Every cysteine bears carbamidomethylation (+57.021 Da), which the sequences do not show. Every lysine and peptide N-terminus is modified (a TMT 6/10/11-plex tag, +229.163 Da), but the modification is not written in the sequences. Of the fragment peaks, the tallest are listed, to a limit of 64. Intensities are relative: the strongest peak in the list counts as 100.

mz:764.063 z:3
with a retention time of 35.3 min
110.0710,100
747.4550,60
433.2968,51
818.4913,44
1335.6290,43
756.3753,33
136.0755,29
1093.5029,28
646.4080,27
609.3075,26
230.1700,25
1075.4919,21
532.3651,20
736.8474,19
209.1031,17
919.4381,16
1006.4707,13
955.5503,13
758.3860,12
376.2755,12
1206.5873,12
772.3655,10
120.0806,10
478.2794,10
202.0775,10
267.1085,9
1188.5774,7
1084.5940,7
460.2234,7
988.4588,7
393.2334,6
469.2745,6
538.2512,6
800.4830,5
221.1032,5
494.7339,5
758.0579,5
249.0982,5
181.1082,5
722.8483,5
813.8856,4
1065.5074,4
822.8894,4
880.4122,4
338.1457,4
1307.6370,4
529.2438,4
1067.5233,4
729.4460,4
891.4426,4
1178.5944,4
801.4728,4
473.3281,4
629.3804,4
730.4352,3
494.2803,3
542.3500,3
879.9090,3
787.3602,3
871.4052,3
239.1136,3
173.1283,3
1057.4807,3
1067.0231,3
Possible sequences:
1. YTDFYSSIEHATNVGK [very high, 99%]
Elemental formula: C98[13C]8H158N22[15N]2O32 | Calculated monoisotopic mass: 2289.1683 Da | Matched intensity: 92% | Measured neutral mass: 2289.167 Da | Specificity: one end was not made by the enzyme | Order taken from the database: none
What each peak is: immonium H = 110.0710, y5 = 747.4550, y2 = 433.2968, y6 = 818.4913, b9 = 1335.6290, b4 = 756.3753, immonium Y = 136.0755, b7 = 1093.5029, y4 = 646.4080, b3 = 609.3075, whole tag = 230.1700, b7-H2O = 1075.4919, y3 = 532.3651, b10²⁺ = 736.8474, internal HA = 209.1031, b5 = 919.4381, b6 = 1006.4707, y7 = 955.5503, precursor-NH3³⁺ = 758.3860, y1 = 376.2755, b8 = 1206.5873, b11²⁺ = 772.3655, immonium F = 120.0806, y7²⁺ = 478.2794, internal EH = 267.1085, b8-H2O = 1188.5774, y8 = 1084.5940, b6-H2O = 988.4588, b1 = 393.2334, y7-H2O²⁺ = 469.2745, y6-H2O = 800.4830, precursor-H2O³⁺ = 758.0579, internal EH-H2O = 249.0982, internal HA-CO = 181.1082, b12-H2O²⁺ = 813.8856, a7 = 1065.5074, b12²⁺ = 822.8894, b13²⁺ iso1 = 880.4122, internal EHA = 338.1457, a9 = 1307.6370, y5-H2O = 729.4460, a5 = 891.4426, a8 = 1178.5944, y6-NH3 = 801.4728, y4-NH3 = 629.3804, y5-NH3 = 730.4352, b2 = 494.2803, b13²⁺ = 879.9090, b13-NH3²⁺ = 871.4052, internal EH-CO = 239.1136

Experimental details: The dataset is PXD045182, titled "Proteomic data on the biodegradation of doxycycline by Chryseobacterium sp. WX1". Sample organism: Chryseobacterium sp. P567. Cells lysed in 8 M urea/1% SDS with sonication, BCA quantified, reduced, alkylated, digested; peptides TMT-labelled, pooled, fractionated by high-pH C18 UPLC; fractions analysed on Orbitrap Exploris 480. Sample details: strain: WX1; material: cells; time: 24 h; medium: doxycycline degradation medium. The sample was digested using trypsin. Mass spectrometer Orbitrap Exploris 480, fragmentation HCD.